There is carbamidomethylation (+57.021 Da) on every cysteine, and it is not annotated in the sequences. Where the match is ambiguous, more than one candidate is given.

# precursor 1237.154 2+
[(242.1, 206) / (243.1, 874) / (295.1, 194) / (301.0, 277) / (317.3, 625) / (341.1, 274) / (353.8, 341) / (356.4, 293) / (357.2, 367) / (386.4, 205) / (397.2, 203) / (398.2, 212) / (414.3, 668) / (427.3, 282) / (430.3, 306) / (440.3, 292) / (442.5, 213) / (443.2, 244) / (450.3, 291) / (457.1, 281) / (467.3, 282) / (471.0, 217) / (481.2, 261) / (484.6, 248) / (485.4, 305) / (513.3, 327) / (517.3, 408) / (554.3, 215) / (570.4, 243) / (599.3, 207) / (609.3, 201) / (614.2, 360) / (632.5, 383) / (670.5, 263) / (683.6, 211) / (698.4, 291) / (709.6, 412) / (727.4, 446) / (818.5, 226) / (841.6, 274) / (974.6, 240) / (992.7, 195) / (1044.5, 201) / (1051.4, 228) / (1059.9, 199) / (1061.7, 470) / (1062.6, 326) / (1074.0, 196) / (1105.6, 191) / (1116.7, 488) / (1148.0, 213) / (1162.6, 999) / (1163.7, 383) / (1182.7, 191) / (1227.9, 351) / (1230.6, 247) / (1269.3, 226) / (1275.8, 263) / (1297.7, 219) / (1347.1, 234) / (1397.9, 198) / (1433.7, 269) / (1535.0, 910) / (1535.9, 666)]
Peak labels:
- 317.3: y3
- 430.3: y4
- 517.3: y5
- 632.5: y6
- 818.5: y8
- 1061.7: y10
- 1162.6: y11
- 1275.8: y12
- 1433.7: y14
- 1535.0: y15
- 1059.9: y21²⁺
- 243.1: b2
- 356.4: b3
- 427.3: b4
- 599.3: b6
- 727.4: b7
- 1044.5: y10-NH3
- 1227.9: p-H2O²⁺
- 1062.6: y10+i
- 1163.7: y11+i
- 1535.9: y15+i
Proposed peptide: IEIAN[Deamidated]GQIVTSAITNESVDSLGLK - high
Modifications: deamidation on N5
Formula: C106H181N27O40
Explained intensity: 44%
Cleavages seen: 15 of 23
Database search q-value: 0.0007
Source protein: Molybdenum-pterin binding protein (BK022_02845, A0A1S1PBG1)
Measured neutral mass: 2472.293 Da
Stretches of unproven order: I1-E2, N5-G6, I8-V9, S11-A12, N15-E16, S17-V18, G22-K24

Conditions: Taxon: Methylorubrum extorquens PA1. The sample: strain: PA1; material: bacterial cells. Digestion protease: trypsin. Acquisition: HCD on Orbitrap Fusion. The fragment scans are low resolution (about ±0.5 m/z).